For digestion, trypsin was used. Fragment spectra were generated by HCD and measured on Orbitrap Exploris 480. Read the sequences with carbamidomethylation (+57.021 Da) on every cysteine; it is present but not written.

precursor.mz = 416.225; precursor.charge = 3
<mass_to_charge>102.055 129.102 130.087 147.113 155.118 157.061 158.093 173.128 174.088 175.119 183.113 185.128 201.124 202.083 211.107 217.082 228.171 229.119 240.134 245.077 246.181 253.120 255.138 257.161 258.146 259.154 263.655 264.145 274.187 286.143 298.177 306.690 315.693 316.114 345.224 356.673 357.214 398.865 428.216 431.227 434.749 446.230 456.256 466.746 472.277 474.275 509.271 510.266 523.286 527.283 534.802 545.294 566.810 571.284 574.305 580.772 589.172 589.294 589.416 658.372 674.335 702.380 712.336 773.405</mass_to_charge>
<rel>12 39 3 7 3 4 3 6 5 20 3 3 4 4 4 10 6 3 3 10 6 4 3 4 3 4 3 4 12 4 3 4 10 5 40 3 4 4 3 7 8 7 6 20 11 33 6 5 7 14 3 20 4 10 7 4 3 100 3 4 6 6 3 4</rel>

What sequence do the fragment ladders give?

Precursor at m/z 416.225 and 3+, hence neutral mass 1245.653 Da.

y ladder from the C-terminus, baseline water + proton = 19.018:
y1 175.119: +156.101 = R
y2 274.187: +99.068 = V
y3 345.224: +71.037 = A
y5 589.294: +244.070 = a gap that may be D + E, or M(+15.99) + P (this step gives no order)
y6 702.380: +113.086 = L/I
Remainder from the last y ion to MH+: 544.28 = an unassigned stretch

From a start of one proton (1.007), the b ions read from the N-terminal end:
b2 228.171: +227.164 = a gap that may be K + V (this step gives no order)
b3 357.214: +129.043 = E
b5 545.294: +188.080 = a gap that may be G + M, or S + T (this step gives no order)
b6 658.372: +113.078 = L/I
b7 773.405: +115.033 = D

Given the precursor mass, the b ion at 773.405 and the y ion at 345.224 break bonds that are 129.04 apart: E

The steps fix {227.164}E{188.080}LDEAVR, where a mass stands for residues that they leave open. Read L as L or I.

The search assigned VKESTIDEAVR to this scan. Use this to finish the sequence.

The gap of 227.164 is VK, calculated 227.163.
The gap of 188.080 is ST, calculated 188.080.
The whole peptide comes to 1245.656 Da, against 1245.653 measured.

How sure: 0.99
Annotation: {"102.055": "Imm-E", "158.093": "y1-NH3", "175.119": "y1", "201.124": "int. ID-CO", "217.082": "int. ES", "228.171": "b2", "229.119": "int. ID", "240.134": "int. KE-H2O", "245.077": "int. DE", "257.161": "y2-NH3", "258.146": "int. KE", "264.145": "b5-H2O++", "274.187": "y2", "286.143": "y5-H2O++", "316.114": "int. DEA", "345.224": "y3", "357.214": "b3", "456.256": "y4-H2O", "527.283": "b5-H2O", "545.294": "b5", "571.284": "y5-H2O", "574.305": "y10++", "589.294": "y5", "658.372": "b6", "702.380": "y6", "773.405": "b7"}